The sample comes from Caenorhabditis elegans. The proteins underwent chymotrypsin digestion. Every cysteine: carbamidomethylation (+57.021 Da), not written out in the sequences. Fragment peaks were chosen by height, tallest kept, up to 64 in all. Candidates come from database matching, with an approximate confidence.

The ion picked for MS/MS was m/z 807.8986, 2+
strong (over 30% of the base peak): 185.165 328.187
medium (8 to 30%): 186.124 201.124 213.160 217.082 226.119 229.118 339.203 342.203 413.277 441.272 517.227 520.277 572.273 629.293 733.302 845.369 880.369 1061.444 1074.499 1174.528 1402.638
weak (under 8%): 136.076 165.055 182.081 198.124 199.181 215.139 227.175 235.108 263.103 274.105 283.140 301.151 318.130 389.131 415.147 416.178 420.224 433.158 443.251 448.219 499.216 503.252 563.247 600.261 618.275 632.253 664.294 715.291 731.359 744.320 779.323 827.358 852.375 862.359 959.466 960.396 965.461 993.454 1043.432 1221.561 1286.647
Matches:
1. IVDIITDTDGKDFY (prob. 0.99)
Protein's organism: Caenorhabditis elegans
Marked peaks: y1 = 182.081 | y4 = 572.273 | y5 = 629.293 | y6 = 744.320 | y7 = 845.369 | y8 = 960.396 | y9 = 1061.444 | y10 = 1174.528 | y12 = 1402.638 | b2 = 213.160 | b3 = 328.187 | b4 = 441.272 | b12 = 1286.647 | y7-H2O = 827.358 | y9-H2O = 1043.432 | a2 = 185.165 | a4 = 413.277 | GK internal = 186.124 | II-CO internal = 199.181 | DI-CO internal = 201.124 | IT internal = 215.139 | TD internal = 217.082 | II internal = 227.175 | DI internal = 229.118 | DF-CO internal = 235.108 | DF internal = 263.103 | TDG internal = 274.105 | DGK internal = 301.151 | TDT internal = 318.130 | DII internal = 342.203 | DTDG internal = 389.131 | DGKD internal = 416.178 | TDTD internal = 433.158 | DIIT internal = 443.251 | GKDF internal = 448.219 | imm Y = 136.076